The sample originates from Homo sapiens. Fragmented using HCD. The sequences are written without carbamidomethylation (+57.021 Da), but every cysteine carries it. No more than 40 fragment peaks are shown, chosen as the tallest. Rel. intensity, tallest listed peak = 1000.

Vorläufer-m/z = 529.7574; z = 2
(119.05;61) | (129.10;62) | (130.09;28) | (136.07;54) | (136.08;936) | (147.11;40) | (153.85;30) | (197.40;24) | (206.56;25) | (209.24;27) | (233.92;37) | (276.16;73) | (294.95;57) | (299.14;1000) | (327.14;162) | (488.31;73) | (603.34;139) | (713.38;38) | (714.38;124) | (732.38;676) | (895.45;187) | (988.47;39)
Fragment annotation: {"y1": 147.11, "y2": 276.16, "y4": 488.31, "y5": 603.34, "y6": 732.38, "y7": 895.45, "b2": 327.14, "y1-H2O": 129.10, "y1-NH3": 130.09, "y6-H2O": 714.38, "a2": 299.14, "imm. Y": 136.08}
Match: YYEDLVEK
Assignment confidence: 99%
PTMs: none
Formula: C49H71N9O17
Monoisotopic mass: 1057.4968 Da
From protein: TBC1 domain family member 9 (TBC1D9, Q6ZT07)
Protein's organism: Homo sapiens
Precursor neutral mass: 1057.500 Da
Residues whose order the peaks leave open: L5-V6